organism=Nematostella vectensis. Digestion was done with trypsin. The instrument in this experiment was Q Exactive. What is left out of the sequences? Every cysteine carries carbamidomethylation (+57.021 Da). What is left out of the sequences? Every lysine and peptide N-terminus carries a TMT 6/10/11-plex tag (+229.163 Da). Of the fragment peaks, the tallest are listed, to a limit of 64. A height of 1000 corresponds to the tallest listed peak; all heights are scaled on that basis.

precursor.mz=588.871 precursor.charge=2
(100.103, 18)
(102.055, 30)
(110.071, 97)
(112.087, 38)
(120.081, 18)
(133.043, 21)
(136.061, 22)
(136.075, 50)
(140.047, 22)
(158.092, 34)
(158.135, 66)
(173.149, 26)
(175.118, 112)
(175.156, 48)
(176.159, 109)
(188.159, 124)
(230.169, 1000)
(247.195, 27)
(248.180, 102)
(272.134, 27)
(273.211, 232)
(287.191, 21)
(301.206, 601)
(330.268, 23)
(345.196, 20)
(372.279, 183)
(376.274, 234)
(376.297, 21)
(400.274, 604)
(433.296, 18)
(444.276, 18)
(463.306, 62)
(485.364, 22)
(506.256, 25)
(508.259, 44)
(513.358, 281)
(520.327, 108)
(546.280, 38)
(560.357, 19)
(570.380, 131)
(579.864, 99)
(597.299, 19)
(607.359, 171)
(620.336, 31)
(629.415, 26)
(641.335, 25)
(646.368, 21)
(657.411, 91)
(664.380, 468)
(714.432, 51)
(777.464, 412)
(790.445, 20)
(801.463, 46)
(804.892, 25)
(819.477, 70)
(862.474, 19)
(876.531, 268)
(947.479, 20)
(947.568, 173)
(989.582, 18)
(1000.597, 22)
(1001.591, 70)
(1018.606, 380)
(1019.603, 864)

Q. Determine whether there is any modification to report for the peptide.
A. The answer is no.

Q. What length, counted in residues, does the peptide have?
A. Length: 8 residues.

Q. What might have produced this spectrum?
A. {"AVLGSGSK": "99%"}

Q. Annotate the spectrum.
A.
ion	m/z
intact tag	230.169
a1	273.211
b1	301.206
a2	372.279
y1	376.274
b2	400.274
y2	463.306
a3	485.364
b3	513.358
y3	520.327
b4	570.380
precursor-H2O++	579.864
y4	607.359
a5	629.415
y5-H2O	646.368
b5	657.411
y5	664.380
b6	714.432
y6	777.464
b7	801.463
y7	876.531

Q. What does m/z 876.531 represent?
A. m/z 876.531 corresponds to y7, i.e. the last 7 residues (VLGSGSK), charge 1+.

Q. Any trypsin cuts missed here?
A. It has none.